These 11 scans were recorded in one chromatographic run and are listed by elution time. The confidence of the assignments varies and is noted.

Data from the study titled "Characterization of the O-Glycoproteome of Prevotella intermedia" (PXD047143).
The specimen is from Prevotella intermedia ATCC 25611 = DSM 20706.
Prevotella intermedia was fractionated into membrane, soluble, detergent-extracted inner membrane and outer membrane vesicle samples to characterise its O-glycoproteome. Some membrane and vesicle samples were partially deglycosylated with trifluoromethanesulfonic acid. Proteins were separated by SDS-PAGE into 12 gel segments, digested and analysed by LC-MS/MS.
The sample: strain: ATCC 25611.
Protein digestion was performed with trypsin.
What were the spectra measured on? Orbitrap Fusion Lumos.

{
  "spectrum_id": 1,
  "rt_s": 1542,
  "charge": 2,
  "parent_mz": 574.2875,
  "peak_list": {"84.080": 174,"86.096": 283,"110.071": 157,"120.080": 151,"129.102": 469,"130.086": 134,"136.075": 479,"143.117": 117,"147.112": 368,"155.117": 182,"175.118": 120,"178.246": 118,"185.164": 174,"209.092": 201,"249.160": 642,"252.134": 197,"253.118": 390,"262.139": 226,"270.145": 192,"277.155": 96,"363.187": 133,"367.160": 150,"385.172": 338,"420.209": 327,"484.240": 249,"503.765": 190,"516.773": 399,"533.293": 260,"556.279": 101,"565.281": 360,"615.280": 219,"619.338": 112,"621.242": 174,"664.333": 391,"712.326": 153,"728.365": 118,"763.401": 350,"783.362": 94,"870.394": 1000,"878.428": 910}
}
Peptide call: [Delta:H(2)C(2)]-DKDVMLGTDK
How sure: very likely
PTMs: an acetaldehyde adduct on the N-terminus; Cleavages seen: 9 of 9
Peaks accounted for: 147.112 (y1), 262.139 (y2), 363.187 (y3), 420.209 (y4), 533.293 (y5), 664.333 (y6), 763.401 (y7), 878.428 (y8), 503.765 (y9 2+), 270.145 (b2), 385.172 (b3), 484.240 (b4), 615.280 (b5), 728.365 (b6), 129.102 (y1-H2O), 130.086 (y1-NH3), 252.134 (b2-H2O), 253.118 (b2-NH3), 367.160 (b3-H2O), 565.281 (p-H2O 2+), 84.080 (imm(K-NH3)), 86.096 (imm(L/I))

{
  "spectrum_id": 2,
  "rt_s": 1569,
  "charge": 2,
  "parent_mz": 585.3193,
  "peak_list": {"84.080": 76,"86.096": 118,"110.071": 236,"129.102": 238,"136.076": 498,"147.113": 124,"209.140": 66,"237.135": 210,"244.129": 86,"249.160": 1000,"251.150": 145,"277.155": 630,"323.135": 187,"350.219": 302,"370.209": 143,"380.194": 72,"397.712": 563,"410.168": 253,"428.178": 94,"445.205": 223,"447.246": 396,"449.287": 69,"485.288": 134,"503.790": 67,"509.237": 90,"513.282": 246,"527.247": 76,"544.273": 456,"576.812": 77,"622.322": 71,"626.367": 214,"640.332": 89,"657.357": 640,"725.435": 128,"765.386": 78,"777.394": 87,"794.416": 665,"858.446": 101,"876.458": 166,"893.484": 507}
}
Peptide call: YIVHLVSNN[Ammonia-loss]K
How sure: toss-up
Other possibilities: YIVHLVSN[Ammonia-loss]NK [long shot]
The doubt is over which residue is modified.
Peaks accounted for (top candidate): 147.113 (y1), 244.129 (y2), 445.205 (y4), 544.273 (y5), 657.357 (y6), 794.416 (y7), 397.712 (y7 2+), 893.484 (y8), 447.246 (y8 2+), 503.790 (y9 2+), 277.155 (b2), 513.282 (b4), 626.367 (b5), 725.435 (b6), 129.102 (y1-H2O), 428.178 (y4-NH3), 527.247 (y5-NH3), 640.332 (y6-NH3), 777.394 (y7-NH3), 876.458 (y8-NH3), 249.160 (a2), 485.288 (a4), 576.812 (p-NH3 2+), 209.140 (int VH-CO), 237.135 (int VH), 251.150 (int HL), 350.219 (int IVH), 449.287 (int VHLV), 84.080 (imm(K-NH3)), 86.096 (imm(L/I)), 110.071 (imm(H)), 136.076 (imm(Y))

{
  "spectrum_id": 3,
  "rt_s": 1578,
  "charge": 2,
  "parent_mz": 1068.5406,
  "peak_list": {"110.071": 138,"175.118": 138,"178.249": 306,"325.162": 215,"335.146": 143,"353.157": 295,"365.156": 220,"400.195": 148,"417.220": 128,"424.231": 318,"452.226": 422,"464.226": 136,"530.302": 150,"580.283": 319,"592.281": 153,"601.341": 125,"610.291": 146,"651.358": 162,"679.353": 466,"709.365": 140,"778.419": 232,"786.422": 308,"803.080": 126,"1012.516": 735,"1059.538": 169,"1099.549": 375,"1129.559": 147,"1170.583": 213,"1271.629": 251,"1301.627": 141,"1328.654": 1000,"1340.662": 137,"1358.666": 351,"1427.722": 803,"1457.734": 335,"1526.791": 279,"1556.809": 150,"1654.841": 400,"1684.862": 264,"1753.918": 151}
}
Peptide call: AGSHVQVVSTASPEGGAALNQR
How sure: likely
Peaks accounted for: 175.118 (y1), 417.220 (y3), 530.302 (y4), 601.341 (y5), 786.422 (y8), 1012.516 (y10), 1099.549 (y11), 1170.583 (y12), 1271.629 (y13), 1358.666 (y14), 1457.734 (y15), 1556.809 (y16), 1684.862 (y17), 353.157 (b4), 452.226 (b5), 580.283 (b6), 679.353 (b7), 778.419 (b8), 400.195 (y3-NH3), 1340.662 (y14-H2O), 335.146 (b4-H2O), 325.162 (a4), 424.231 (a5), 651.358 (a7), 1059.538 (p-H2O 2+), 110.071 (imm(H))

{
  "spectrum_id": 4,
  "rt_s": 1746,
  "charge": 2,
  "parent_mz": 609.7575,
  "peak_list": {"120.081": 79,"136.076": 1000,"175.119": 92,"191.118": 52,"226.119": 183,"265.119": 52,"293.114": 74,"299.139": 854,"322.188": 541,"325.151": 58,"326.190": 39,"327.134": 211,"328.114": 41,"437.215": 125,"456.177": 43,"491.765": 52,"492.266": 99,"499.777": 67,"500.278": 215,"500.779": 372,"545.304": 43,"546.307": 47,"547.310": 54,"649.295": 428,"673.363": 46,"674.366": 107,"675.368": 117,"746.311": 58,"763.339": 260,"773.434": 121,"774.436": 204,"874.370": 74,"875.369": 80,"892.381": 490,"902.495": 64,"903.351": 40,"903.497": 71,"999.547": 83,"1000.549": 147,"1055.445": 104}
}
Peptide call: YYENPN[Deamidated]DFR
How sure: near certain
PTMs: deamidation on N6; Cleavages seen: 7 of 8
Peaks accounted for: 175.119 (y1), 322.188 (y2), 437.215 (y3), 649.295 (y5), 325.151 (y5 2+), 763.339 (y6), 892.381 (y7), 1055.445 (y8), 327.134 (b2), 456.177 (b3), 746.311 (y6-NH3), 874.370 (y7-H2O), 299.139 (a2), 265.119 (int YE-CO), 293.114 (int YE), 328.114 (int PN[Deamidated]D), 120.081 (imm(F)), 136.076 (imm(Y)), 875.369 (y7-H2O iso1)

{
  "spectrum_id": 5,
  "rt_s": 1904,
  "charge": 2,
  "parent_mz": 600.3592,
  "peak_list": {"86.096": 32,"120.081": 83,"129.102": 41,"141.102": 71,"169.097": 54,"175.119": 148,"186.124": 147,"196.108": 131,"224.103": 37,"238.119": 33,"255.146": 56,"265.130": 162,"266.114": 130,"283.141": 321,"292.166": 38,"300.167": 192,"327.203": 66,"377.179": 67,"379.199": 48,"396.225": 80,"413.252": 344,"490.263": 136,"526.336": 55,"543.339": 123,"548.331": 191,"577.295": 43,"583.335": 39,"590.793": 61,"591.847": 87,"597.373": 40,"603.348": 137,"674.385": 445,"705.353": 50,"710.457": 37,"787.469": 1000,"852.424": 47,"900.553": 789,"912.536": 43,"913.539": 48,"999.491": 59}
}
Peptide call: NK[Carbamidomethyl]IIAILSDR
How sure: likely
Peaks accounted for: 175.119 (y1), 377.179 (y3), 490.263 (y4), 603.348 (y5), 674.385 (y6), 787.469 (y7), 900.553 (y8), 543.339 (y9 2+), 300.167 (b2), 413.252 (b3), 526.336 (b4), 597.373 (b5), 710.457 (b6), 283.141 (b2-NH3), 396.225 (b3-NH3), 591.847 (p-NH3 2+), 86.096 (imm(L/I))

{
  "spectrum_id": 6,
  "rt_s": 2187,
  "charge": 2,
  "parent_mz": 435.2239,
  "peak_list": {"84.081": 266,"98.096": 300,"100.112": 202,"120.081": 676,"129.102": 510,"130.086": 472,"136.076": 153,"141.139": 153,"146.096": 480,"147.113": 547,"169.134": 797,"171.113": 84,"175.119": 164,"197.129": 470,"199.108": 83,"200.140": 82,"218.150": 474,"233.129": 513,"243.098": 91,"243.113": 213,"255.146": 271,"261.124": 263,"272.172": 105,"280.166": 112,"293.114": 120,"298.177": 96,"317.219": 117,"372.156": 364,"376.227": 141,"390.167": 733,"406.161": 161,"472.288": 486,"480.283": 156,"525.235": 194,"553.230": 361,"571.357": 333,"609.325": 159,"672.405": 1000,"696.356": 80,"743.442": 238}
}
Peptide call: [Delta:H(2)C(2)]-FSEYVAK
How sure: very likely
PTMs: an acetaldehyde adduct on the N-terminus; Cleavages seen: 6 of 6
Peaks accounted for: 147.113 (y1), 218.150 (y2), 317.219 (y3), 480.283 (y4), 609.325 (y5), 696.356 (y6), 261.124 (b2), 390.167 (b3), 553.230 (b4), 129.102 (y1-H2O), 130.086 (y1-NH3), 200.140 (y2-H2O), 243.113 (b2-H2O), 372.156 (b3-H2O), 146.096 (a1), 233.129 (a2), 525.235 (a4), 171.113 (int VA), 293.114 (int EY), 84.081 (imm(K-NH3)), 120.081 (imm(F)), 136.076 (imm(Y))

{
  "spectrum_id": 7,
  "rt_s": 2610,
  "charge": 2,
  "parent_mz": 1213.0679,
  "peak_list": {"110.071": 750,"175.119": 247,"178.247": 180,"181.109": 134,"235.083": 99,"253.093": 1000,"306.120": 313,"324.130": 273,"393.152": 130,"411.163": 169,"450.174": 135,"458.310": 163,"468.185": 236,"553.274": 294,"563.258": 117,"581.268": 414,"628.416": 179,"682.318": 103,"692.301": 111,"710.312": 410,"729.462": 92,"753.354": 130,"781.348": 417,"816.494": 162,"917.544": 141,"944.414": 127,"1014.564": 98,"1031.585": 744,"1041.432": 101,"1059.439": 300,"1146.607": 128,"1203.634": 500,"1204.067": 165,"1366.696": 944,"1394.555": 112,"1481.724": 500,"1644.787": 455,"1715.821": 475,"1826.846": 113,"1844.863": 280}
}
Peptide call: HDASGLEAYDYGDNTSTGLGLLR
How sure: near certain
PTMs: none; Cleavages seen: 18 of 22
Peaks accounted for: 175.119 (y1), 458.310 (y4), 628.416 (y6), 729.462 (y7), 816.494 (y8), 917.544 (y9), 1031.585 (y10), 1146.607 (y11), 1203.634 (y12), 1366.696 (y13), 1481.724 (y14), 1644.787 (y15), 1715.821 (y16), 1844.863 (y17), 253.093 (b2), 324.130 (b3), 411.163 (b4), 468.185 (b5), 581.268 (b6), 710.312 (b7), 781.348 (b8), 944.414 (b9), 1059.439 (b10), 1394.555 (b13), 1014.564 (y10-NH3), 1826.846 (y17-H2O), 235.083 (b2-H2O), 306.120 (b3-H2O), 393.152 (b4-H2O), 450.174 (b5-H2O), 563.258 (b6-H2O), 692.301 (b7-H2O), 1041.432 (b10-H2O), 553.274 (a6), 682.318 (a7), 753.354 (a8), 1204.067 (p-H2O 2+), 110.071 (imm(H))

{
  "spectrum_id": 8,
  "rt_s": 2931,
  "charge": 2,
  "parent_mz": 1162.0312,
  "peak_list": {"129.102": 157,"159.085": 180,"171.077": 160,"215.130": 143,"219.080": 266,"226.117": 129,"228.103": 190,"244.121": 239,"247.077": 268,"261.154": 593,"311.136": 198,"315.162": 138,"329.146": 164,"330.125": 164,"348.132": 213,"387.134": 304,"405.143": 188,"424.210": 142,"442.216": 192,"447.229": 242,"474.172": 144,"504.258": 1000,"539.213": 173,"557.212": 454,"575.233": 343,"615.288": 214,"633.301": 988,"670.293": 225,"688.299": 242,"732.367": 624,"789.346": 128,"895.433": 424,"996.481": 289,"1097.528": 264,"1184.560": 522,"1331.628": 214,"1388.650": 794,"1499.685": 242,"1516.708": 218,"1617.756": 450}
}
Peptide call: DMKGSTLTQ[Deamidated]GFSTTYAEGWNK
How sure: likely
Peaks accounted for: 261.154 (y2), 447.229 (y3), 504.258 (y4), 633.301 (y5), 247.077 (b2), 129.102 (y1-H2O), 615.288 (y5-H2O), 219.080 (a2)

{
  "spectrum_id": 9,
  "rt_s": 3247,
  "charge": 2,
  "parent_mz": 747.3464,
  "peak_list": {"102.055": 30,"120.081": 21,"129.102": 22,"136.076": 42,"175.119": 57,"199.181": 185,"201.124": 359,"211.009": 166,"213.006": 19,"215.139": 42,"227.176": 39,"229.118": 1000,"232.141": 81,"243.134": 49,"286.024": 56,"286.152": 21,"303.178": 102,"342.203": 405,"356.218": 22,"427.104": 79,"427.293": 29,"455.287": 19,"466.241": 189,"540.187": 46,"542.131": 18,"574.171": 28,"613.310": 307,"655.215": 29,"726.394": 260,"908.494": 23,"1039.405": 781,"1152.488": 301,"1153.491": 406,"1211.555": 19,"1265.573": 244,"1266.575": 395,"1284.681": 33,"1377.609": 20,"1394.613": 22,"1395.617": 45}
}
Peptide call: DLIPC[Propionamide]C[Carbamidomethyl]TGM[Oxidation]IQR
How sure: long shot
Peaks accounted for: 175.119 (y1), 303.178 (y2), 1152.488 (y9), 1265.573 (y10), 229.118 (b2), 342.203 (b3), 286.152 (y2-NH3), 201.124 (a2), 199.181 (int LI-CO), 227.176 (int LI), 1153.491 (y9 iso1)

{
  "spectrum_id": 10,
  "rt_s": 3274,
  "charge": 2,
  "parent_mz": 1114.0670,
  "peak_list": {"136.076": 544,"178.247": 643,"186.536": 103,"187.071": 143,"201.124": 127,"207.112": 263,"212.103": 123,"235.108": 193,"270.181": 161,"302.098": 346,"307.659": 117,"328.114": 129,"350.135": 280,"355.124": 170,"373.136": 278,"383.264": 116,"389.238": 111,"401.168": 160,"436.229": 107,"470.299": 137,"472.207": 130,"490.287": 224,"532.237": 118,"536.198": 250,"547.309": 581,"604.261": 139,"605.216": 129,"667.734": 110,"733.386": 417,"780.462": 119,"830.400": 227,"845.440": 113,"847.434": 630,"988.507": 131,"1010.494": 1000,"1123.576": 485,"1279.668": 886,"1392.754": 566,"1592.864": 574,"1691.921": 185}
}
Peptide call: YADGEVSLIK[Formyl]IYNWGTLEK
How sure: very likely
PTMs: formylation on K10; Cleavages seen: 13 of 18
Peaks accounted for: 389.238 (y3), 490.287 (y4), 547.309 (y5), 733.386 (y6), 847.434 (y7), 1010.494 (y8), 1123.576 (y9), 1279.668 (y10), 1392.754 (y11), 1592.864 (y13), 1691.921 (y14), 235.108 (b2), 350.135 (b3), 536.198 (b5), 830.400 (y7-NH3), 988.507 (y17-NH3 2+), 207.112 (a2), 187.071 (int AD), 201.124 (int SL), 270.181 (int IK[Formyl]), 302.098 (int DGE), 373.136 (int ADGE), 383.264 (int LIK[Formyl]), 401.168 (int DGEV), 470.299 (int SLIK[Formyl]), 136.076 (imm(Y))

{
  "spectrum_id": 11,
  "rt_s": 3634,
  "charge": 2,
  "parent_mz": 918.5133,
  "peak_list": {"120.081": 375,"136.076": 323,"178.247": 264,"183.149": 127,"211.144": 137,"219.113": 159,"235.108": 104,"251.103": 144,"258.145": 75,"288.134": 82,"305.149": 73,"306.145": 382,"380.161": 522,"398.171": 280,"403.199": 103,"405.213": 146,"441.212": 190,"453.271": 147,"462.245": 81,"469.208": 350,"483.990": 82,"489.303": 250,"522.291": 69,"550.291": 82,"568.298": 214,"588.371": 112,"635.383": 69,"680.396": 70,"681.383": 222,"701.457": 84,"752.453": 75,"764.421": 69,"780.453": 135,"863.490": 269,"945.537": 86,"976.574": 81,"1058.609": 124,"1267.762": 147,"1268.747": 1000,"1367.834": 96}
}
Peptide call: YSFAVPLLQ[Deamidated]DLVTIQK
How sure: near certain
PTMs: deamidation on Q9; Cleavages seen: 8 of 15
Peaks accounted for: 489.303 (y4), 588.371 (y5), 701.457 (y6), 1058.609 (y9), 1268.747 (y11), 251.103 (b2), 398.171 (b3), 469.208 (b4), 258.145 (y2-NH3), 380.161 (b3-H2O), 441.212 (a4), 183.149 (int PL-CO), 211.144 (int PL), 219.113 (int FA), 235.108 (int SF), 288.134 (int SFA-H2O), 306.145 (int SFA), 405.213 (int SFAV), 453.271 (int PLLQ[Deamidated]), 568.298 (int PLLQ[Deamidated]D), 681.383 (int PLLQ[Deamidated]DL), 120.081 (imm(F)), 136.076 (imm(Y))